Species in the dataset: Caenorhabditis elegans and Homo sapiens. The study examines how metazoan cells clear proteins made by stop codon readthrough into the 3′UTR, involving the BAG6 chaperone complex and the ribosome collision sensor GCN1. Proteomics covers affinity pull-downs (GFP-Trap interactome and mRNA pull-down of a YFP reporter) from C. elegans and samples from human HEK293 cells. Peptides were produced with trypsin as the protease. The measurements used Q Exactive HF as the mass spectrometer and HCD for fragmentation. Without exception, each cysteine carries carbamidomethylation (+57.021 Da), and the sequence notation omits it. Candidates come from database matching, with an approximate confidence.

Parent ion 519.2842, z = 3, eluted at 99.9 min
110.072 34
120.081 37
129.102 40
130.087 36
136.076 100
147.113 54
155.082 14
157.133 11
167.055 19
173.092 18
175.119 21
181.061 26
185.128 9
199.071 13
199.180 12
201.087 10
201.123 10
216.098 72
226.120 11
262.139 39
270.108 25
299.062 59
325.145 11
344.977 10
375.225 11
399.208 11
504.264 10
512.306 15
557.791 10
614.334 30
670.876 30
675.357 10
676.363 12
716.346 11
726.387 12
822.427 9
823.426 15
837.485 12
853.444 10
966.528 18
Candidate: SQILERIPDELDK (very strong)
Chemical formula: C67H114N18O24; Calculated mass: 1554.8253 Da; Error: +3.5 ppm; Matched intensity: 40%; Cleavages seen: 8 of 12; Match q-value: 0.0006; Protein: Germline survival defective-1 (gls-1, Q8I4M5); Position in protein: 594-606; Protein's organism: Caenorhabditis elegans; Measured neutral mass: 1554.831 Da
Labelled peaks: 216.098 b_2; 147.113 y_1; 129.102 y_1-H2O; 262.139 y_2; 130.087 y_1-NH3; 670.876 y_11++; 614.334 y_10++; 199.071 b_2-NH3; 726.387 y_12-NH3++; 716.346 y_6; 375.225 y_3; 504.264 y_4; 557.791 y_9++